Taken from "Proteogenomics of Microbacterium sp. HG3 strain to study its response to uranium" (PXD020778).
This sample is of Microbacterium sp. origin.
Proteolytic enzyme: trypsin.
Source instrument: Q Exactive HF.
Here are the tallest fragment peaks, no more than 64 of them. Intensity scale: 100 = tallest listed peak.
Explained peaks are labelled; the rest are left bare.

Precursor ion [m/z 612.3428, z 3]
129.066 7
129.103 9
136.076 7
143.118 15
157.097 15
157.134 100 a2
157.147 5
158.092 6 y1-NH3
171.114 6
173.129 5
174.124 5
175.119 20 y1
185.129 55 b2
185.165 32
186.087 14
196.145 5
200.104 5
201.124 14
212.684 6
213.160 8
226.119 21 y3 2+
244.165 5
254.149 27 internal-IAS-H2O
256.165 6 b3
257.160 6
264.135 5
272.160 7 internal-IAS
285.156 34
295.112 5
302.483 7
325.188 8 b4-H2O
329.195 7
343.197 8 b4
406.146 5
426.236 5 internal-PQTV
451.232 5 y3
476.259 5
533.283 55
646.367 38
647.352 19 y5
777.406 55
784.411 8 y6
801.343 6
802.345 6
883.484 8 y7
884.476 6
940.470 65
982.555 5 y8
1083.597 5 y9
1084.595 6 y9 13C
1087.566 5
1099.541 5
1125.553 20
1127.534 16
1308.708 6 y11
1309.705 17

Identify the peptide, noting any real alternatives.
* AIASLAPQTVVHPVFER (confidence 0.99)

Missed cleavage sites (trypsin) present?
No, none.